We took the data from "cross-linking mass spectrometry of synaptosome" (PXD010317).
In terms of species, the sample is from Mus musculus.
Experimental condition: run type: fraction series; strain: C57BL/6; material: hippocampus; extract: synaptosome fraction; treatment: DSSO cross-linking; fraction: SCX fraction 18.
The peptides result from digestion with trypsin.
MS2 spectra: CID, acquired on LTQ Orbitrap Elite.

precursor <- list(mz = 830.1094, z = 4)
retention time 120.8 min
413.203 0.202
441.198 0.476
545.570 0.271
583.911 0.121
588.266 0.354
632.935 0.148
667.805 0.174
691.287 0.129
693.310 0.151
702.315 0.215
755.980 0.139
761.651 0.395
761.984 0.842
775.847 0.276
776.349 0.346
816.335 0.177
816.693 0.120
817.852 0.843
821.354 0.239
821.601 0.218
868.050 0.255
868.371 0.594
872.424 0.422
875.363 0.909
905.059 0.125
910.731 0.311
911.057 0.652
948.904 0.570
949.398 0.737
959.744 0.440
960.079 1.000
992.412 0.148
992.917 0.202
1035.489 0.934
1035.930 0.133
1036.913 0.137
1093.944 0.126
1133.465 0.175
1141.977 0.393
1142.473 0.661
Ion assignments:
413.203  a4
441.198  b4
545.570  y13^3
583.911  y14^3
588.266  b5
632.935  y15^3
667.805  b11^2
702.315  b12-18^2
761.651  y19^3
761.984  y19^3 isotope
775.847  b13-18^2
776.349  b13-17^2
817.852  y13^2
872.424  b7
875.363  y14^2
910.731  y22^3
911.057  y22^3 isotope
948.904  y15^2
949.398  y15^2 isotope
959.744  y23^3
960.079  y23^3 isotope
992.412  y16^2
992.917  y16^2 isotope
1035.489  b8
1035.930  y17^2
1133.465  y19-17^2
1141.977  y19^2
1142.473  y19^2 isotope
Candidate: [Gln->pyro-Glu]-QSEIFQRYPDSSFDPNC[Carbamidomethyl]C[Carbamidomethyl]FSIYHGSHR, highly likely, 90%
PTMs: cyclisation to pyroglutamate on the N-terminus, carbamidomethylation on C17 and carbamidomethylation on C18
Formula: C145H201N41O46S2
Calculated monoisotopic mass: 3316.4091 Da
Precursor error: -0.2 ppm
Matched intensity: 84%
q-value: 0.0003
Measured neutral mass: 3316.408 Da